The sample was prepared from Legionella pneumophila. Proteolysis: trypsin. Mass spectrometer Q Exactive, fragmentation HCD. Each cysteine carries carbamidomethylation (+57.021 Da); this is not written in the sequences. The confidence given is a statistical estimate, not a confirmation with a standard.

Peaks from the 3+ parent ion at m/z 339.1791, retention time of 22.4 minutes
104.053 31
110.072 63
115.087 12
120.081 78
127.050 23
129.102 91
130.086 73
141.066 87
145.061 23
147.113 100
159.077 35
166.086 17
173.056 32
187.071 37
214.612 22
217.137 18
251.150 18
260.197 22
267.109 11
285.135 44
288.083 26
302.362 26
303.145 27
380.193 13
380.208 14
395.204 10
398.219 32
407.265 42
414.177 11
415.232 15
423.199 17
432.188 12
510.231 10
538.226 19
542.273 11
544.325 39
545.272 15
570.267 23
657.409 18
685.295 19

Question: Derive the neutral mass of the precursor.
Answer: 1014.515 Da; that is (m/z − 1.00728) times 3.

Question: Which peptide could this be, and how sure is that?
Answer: {"ADGDLHFIK": "high"}

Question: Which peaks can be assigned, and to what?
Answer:
- 110.072: immonium H
- 120.081: immonium F
- 129.102: y1-18
- 130.086: y1-17
- 145.061: DG-28 internal
- 147.113: y1
- 159.077: a2
- 173.056: DG internal
- 187.071: b2
- 251.150: LH internal
- 260.197: y2
- 285.135: HF internal
- 288.083: DGD internal
- 398.219: LHF internal
- 407.265: y3
- 415.232: y7^2
- 423.199: GDLH internal
- 544.325: y4
- 657.409: y5